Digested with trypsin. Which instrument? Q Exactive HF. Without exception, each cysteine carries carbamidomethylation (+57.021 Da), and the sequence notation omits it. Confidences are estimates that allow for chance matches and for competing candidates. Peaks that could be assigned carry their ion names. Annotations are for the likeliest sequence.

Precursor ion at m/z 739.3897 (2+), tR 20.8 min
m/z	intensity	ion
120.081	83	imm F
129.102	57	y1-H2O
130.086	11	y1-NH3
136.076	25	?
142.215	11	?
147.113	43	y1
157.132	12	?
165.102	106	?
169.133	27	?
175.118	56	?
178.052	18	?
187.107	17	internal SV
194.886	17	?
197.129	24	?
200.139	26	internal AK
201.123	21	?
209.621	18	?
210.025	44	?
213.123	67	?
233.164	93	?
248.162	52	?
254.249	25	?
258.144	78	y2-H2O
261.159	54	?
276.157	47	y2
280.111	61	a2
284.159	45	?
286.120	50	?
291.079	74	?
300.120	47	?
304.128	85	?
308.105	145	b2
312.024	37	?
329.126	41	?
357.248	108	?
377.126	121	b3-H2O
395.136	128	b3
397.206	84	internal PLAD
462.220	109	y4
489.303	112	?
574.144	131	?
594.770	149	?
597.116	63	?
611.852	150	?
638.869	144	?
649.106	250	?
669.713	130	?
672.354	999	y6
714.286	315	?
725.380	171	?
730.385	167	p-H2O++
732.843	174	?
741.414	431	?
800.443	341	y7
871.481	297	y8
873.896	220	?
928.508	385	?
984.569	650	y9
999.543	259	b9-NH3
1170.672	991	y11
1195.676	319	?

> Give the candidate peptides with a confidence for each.
FCSVIAKPLADEK (firm)

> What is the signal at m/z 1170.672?
The signal at m/z 1170.672 corresponds to y11, namely the last 11 residues (SVIAKPLADEK), charge 1+.

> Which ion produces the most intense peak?
The peak at m/z 672.354 comes from y6, that is, the last 6 residues (PLADEK), charge 1+.

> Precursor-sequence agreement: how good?
Theory gives m/z 739.3896; the error is then +0.1 ppm.

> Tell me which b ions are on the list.
b2 and b3.